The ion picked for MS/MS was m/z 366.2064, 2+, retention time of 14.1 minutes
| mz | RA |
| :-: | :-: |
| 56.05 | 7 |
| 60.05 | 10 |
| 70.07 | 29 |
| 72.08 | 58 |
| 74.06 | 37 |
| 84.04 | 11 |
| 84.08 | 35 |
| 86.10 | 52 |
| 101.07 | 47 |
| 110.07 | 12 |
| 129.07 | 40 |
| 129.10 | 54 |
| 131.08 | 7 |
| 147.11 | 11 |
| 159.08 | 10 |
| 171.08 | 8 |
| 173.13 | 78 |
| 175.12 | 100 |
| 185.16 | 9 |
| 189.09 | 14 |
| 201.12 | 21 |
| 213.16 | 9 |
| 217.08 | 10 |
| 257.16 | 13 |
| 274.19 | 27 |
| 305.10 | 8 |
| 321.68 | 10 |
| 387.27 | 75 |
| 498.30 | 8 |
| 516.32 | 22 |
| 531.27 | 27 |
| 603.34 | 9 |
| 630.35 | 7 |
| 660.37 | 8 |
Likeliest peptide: AGSELVR [secure, 99%]
Formula: C30H54N10O11
Error: +1.2 ppm
Matched intensity: 60%
Bonds covered: 6 of 6
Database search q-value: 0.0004
Neutral mass: 730.398 Da
Order not fixed by the main ion series: none
Explained peaks: [(60.05, "imm(S)"), (72.08, "imm(V)"), (84.04, "imm(E-H2O)"), (86.10, "imm(L/I)"), (101.07, "a2"), (129.07, "b2"), (175.12, "y1"), (185.16, "internal-LV-CO"), (189.09, "internal-SE-CO"), (213.16, "internal-LV"), (217.08, "internal-SE"), (257.16, "y2-NH3"), (274.19, "y2"), (321.68, "y6-H2O^2"), (387.27, "y3"), (498.30, "y4-H2O"), (516.32, "y4"), (603.34, "y5"), (660.37, "y6")]

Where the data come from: The sample originates from Hyphomicrobium sp. MC8b. Experimental condition: strain: MC8b; material: cells; medium: mineral minimal medium; time: exponential phase; genome: PRJEB40967. Protease: trypsin. Measured on Q Exactive HF.